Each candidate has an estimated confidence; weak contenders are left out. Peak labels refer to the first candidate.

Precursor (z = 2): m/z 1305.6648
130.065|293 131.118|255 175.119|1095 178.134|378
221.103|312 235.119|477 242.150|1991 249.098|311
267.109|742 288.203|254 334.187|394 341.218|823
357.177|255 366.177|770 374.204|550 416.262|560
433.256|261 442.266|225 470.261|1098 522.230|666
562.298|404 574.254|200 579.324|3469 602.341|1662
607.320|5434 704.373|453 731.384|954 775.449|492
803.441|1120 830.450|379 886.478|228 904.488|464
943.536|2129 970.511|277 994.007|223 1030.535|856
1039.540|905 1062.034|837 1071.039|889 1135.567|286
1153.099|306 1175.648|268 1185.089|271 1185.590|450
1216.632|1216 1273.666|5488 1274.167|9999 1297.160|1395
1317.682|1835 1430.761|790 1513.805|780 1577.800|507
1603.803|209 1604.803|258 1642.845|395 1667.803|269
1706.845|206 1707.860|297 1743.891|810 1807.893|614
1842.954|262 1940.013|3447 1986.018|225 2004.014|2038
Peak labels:
| m/z | ion |
|---|---|
| 175.12 | y1 |
| 235.12 | internal-HP |
| 242.15 | b2 |
| 249.10 | internal-EH-18 |
| 267.11 | internal-EH |
| 288.20 | y2 |
| 334.19 | internal-HPV |
| 341.22 | b3 |
| 357.18 | internal-QVE |
| 366.18 | internal-VEH |
| 416.26 | y3 |
| 442.27 | a4 |
| 470.26 | b4 |
| 574.25 | internal-PVTEM[Oxidation] |
| 579.32 | a5 |
| 602.34 | y4 |
| 607.32 | b5 |
| 704.37 | b6 |
| 731.38 | y5 |
| 775.45 | a7 |
| 803.44 | b7 |
| 830.45 | y6 |
| 886.48 | b8-18 |
| 904.49 | b8 |
| 943.54 | y7 |
| 1062.03 | y18-18(2+) |
| 1071.04 | y18(2+) |
| 1135.57 | y19(2+) |
| 1153.10 | y20-64(2+) |
| 1185.09 | y20(2+) |
| 1185.59 | y20(2+) isotope |
| 1216.63 | y10 |
| 1273.67 | precursor-64(2+) |
| 1274.17 | precursor-64(2+) isotope |
| 1297.16 | precursor-17(2+) |
| 1317.68 | y11 |
| 1430.76 | y12 |
| 1513.81 | y13-64 |
| 1577.80 | y13 |
| 1603.80 | b15-64 |
| 1604.80 | b15-64 isotope |
| 1642.85 | y14-64 |
| 1667.80 | b15 |
| 1706.85 | y14 |
| 1707.86 | y14 isotope |
| 1743.89 | y15-64 |
| 1807.89 | y15 |
| 1842.95 | y16-64 |
| 1940.01 | y17-64 |
| 1986.02 | y17-18 |
| 2004.01 | y17 |
Peptide call: LQVEHPVTEM[Oxidation]ITGTDLVEWQLR (confidence 99%)
Formula: C115H184N30O37S | Monoisotopic mass: 2609.3159 Da | Precursor mass error: -0.3 ppm | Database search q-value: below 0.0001 | Protein match: Methylcrotonoyl-CoA carboxylase subunit alpha, mitochondrial (MCCC1, Q96RQ3) | Location: 340-361 | Measured neutral mass: 2609.315 Da

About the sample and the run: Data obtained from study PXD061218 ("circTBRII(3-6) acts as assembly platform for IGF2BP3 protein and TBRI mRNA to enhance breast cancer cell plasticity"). Organism(s): Homo sapiens. Conditions of this sample: strain: MDA-MB-231; material: cell lysate; extract: RNA pull-down with biotinylated antisense probe, on-bead tryptic digest. Cleaved with trypsin. Acquisition details: instrument Orbitrap Exploris 480, fragmentation HCD.